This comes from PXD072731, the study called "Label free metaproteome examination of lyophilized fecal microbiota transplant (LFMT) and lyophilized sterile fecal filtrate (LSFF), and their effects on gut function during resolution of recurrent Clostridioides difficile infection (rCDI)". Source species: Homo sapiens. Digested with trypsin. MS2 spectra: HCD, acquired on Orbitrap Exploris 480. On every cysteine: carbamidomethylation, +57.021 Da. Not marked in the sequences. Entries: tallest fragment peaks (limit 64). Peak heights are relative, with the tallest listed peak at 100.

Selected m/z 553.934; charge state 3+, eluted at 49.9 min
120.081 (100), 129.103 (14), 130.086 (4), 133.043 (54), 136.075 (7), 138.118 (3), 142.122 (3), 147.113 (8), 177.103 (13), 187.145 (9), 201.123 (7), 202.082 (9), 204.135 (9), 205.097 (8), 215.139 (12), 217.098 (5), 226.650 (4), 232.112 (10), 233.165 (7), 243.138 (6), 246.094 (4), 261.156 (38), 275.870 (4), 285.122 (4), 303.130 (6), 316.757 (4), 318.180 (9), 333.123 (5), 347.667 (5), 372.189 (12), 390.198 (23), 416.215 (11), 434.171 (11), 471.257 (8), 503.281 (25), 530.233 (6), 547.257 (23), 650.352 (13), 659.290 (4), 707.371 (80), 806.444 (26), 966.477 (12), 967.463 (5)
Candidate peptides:
#1 ITSNMFCVGFLEGGK [90%]
PTMs: only the fixed ones
Formula: C73H114N18O22S2
Monoisotopic mass: 1658.7796 Da
Bonds covered: 12 of 14
Neutral mass: 1658.780 Da
What each peak is:
147.11 → y1
204.14 → y2
261.16 → y3
390.20 → y4
503.28 → y5
650.35 → y6
707.37 → y7
806.44 → y8
966.48 → y9
215.14 → b2
416.22 → b4
547.26 → b5
129.10 → y1-18
130.09 → y1-17
372.19 → y4-18
243.14 → y5-18^2
530.23 → b5-17
187.15 → a2
177.10 → internal-GF-28
202.08 → internal-SN
205.10 → internal-GF
285.12 → internal-TSN-18
303.13 → internal-TSN
318.18 → internal-GFL
333.12 → internal-SNM
434.17 → internal-TSNM
120.08 → F immonium
133.04 → C(cam) immonium